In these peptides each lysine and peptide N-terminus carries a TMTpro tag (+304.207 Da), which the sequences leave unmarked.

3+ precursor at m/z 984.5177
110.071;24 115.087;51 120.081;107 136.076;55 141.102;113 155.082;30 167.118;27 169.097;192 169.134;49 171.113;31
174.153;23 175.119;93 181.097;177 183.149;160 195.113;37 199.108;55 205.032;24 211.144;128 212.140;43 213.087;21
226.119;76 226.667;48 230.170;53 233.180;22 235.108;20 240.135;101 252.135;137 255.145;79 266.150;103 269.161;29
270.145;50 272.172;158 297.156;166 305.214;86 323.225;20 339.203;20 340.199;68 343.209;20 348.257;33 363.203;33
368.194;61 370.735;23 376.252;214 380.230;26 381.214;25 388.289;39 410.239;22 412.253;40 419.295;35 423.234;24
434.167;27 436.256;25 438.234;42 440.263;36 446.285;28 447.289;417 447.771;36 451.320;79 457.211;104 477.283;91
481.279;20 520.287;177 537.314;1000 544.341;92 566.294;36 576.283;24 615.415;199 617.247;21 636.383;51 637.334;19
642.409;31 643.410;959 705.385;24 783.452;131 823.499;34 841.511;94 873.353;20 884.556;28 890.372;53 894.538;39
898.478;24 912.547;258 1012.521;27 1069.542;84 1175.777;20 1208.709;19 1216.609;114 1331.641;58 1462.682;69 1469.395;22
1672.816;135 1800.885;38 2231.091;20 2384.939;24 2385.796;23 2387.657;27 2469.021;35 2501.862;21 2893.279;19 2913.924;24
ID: AAPVPTAPAAGAPLMDFGNDFVPPAPR
Certainty: secure
Theoretical neutral mass: 2950.5336 Da
Mass error: -0.8 ppm
Intensity explained: 82%
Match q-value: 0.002
Protein's organism: Homo sapiens
Observed mass: 2950.531 Da
Peptide ends: one end was not made by the enzyme
Stretches of unproven order: P5-T6, P8-A10, G11-A12, P13-L14
Matched peaks:
- 537.31: y5
- 643.41: b4
- 447.29: b2
- 912.55: b7
- 376.25: b1
- 615.42: a4
- 169.10: AP internal
- 520.29: y5-NH3
- 181.10: PT-H2O internal
- 297.16: PAAG internal
- 183.15: PL-CO internal
- 272.17: y2
- 252.14: PTA-H2O internal
- 1672.82: y15
- 783.45: y7
- 211.14: PL internal
- 1216.61: y11
- 141.10: AP-CO internal
- 120.08: immonium F
- 457.21: PLMD internal
- 266.15: PPA internal
- 240.14: APA internal
- 841.51: b6
- 175.12: y1
- 544.34: b3
- 305.21: cleaved tag
- 1069.54: y10
- 255.15: y2-NH3
- 226.12: GAP internal
- 1462.68: y13
- 368.19: PAAGA internal
- 1331.64: y12
- 199.11: PT internal
- 636.38: y6
- 270.15: PTA internal
- 438.23: PTAPA internal
- 894.54: b7-H2O
- 1800.89: y17
- 195.11: PP internal
- 440.26: y4
- 419.30: a2
- 823.50: b6-H2O
- 363.20: PPAP internal
- 348.26: a1
- 171.11: PT-CO internal
- 269.16: y5²⁺
- 884.56: a7
- 1012.52: y9
- 167.12: PP-CO internal
- 434.17: DFGN internal
- 423.23: y4-NH3
- 898.48: y8
- 339.20: GAPL internal
- 343.21: y3

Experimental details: The sample derives from Homo sapiens. The sample: strain: LNCaP; material: nuclear lysate. Peptides were generated by digestion with trypsin. Instrument used: Orbitrap Exploris 480. Fragmentation used: HCD.